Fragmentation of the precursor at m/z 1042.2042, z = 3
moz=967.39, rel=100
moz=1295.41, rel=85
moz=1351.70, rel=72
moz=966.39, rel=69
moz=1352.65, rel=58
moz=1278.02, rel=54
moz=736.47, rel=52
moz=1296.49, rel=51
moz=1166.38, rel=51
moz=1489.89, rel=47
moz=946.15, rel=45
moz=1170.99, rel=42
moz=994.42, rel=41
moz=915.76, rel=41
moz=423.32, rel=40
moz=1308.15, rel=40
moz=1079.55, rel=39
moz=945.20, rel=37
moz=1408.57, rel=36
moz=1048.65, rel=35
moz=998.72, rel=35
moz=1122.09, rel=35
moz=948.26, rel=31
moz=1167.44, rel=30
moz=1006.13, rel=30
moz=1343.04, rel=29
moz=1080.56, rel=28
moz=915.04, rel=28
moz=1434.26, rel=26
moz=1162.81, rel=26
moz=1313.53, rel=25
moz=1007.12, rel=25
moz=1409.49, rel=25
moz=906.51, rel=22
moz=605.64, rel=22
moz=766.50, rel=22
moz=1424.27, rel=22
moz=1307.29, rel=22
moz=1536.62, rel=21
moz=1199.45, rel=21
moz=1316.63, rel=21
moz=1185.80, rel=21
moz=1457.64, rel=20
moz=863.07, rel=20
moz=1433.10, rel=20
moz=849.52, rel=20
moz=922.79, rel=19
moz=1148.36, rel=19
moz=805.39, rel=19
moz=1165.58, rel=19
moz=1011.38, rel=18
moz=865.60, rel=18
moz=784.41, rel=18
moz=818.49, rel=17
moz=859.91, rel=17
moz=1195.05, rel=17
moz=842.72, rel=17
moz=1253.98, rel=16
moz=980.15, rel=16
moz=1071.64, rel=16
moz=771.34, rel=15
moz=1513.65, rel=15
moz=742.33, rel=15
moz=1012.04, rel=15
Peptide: VLDELTLTKADLEM(+15.99)QIESLTEELAYLK - almost certain
Molecular formula: C138H230N30O49S
Theoretical neutral mass: 3123.6149 Da
Mass error: -7.7 ppm
Explained intensity: 50%
Cleavages seen: 16 of 26
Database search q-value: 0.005
Protein: Keratin, type I cytoskeletal 10 (KRT10, P13645)
Protein positions: 258-284
Taxon: Homo sapiens
Order taken from the database: L2-L5, T6-L7, T8-D11, L12-E13, T20-E21, E22-L23
What each peak is:
moz=967.39, rel=100, ion=none
moz=1295.41, rel=85, ion=y11
moz=1351.70, rel=72, ion=b24^2+
moz=966.39, rel=69, ion=y8
moz=1352.65, rel=58, ion=none
moz=1278.02, rel=54, ion=y22^2+
moz=736.47, rel=52, ion=y6
moz=1296.49, rel=51, ion=y11 isotope
moz=1166.38, rel=51, ion=y10
moz=1489.89, rel=47, ion=b26^2+
moz=946.15, rel=45, ion=none
moz=1170.99, rel=42, ion=y20^2+
moz=994.42, rel=41, ion=none
moz=915.76, rel=41, ion=b16^2+
moz=423.32, rel=40, ion=y3
moz=1308.15, rel=40, ion=none
moz=1079.55, rel=39, ion=y9
moz=945.20, rel=37, ion=none
moz=1408.57, rel=36, ion=y12
moz=1048.65, rel=35, ion=none
moz=998.72, rel=35, ion=none
moz=1122.09, rel=35, ion=none
moz=948.26, rel=31, ion=none
moz=1167.44, rel=30, ion=y10 isotope
moz=1006.13, rel=30, ion=none
moz=1343.04, rel=29, ion=none
moz=1080.56, rel=28, ion=y9 isotope
moz=915.04, rel=28, ion=none
moz=1434.26, rel=26, ion=none
moz=1162.81, rel=26, ion=none
moz=1313.53, rel=25, ion=none
moz=1007.12, rel=25, ion=none
moz=1409.49, rel=25, ion=y12 isotope
moz=906.51, rel=22, ion=none
moz=605.64, rel=22, ion=none
moz=766.50, rel=22, ion=none
moz=1424.27, rel=22, ion=b25-H2O^2+
moz=1307.29, rel=22, ion=b23-H2O^2+
moz=1536.62, rel=21, ion=y13
moz=1199.45, rel=21, ion=b11
moz=1316.63, rel=21, ion=b23^2+
moz=1185.80, rel=21, ion=none
moz=1457.64, rel=20, ion=none
moz=863.07, rel=20, ion=none
moz=1433.10, rel=20, ion=b25^2+
moz=849.52, rel=20, ion=none
moz=922.79, rel=19, ion=none
moz=1148.36, rel=19, ion=none
moz=805.39, rel=19, ion=none
moz=1165.58, rel=19, ion=none
moz=1011.38, rel=18, ion=none
moz=865.60, rel=18, ion=none
moz=784.41, rel=18, ion=b7
moz=818.49, rel=17, ion=none
moz=859.91, rel=17, ion=none
moz=1195.05, rel=17, ion=b21^2+
moz=842.72, rel=17, ion=y14^2+
moz=1253.98, rel=16, ion=none
moz=980.15, rel=16, ion=b17^2+
moz=1071.64, rel=16, ion=none
moz=771.34, rel=15, ion=none
moz=1513.65, rel=15, ion=y26^2+
moz=742.33, rel=15, ion=none
moz=1012.04, rel=15, ion=y17-H2O^2+

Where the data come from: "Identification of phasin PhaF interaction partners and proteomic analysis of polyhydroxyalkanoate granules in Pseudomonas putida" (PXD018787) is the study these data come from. Sample origin: Pseudomonas putida KT2440. Sample conditions: strain: KT2440; material: soluble cell lysate, Ni-Sepharose eluate; treatment: none (no bait); medium: M63 nitrogen-limited minimal medium with 15 mM sodium octanoate; time: 24 hours; extract: Ni-Sepharose affinity elution. Proteolysis was carried out with trypsin. Mass spectrometer LTQ Orbitrap Velos, fragmentation CID. Fragments were measured at unit resolution, so match them within 0.5 m/z.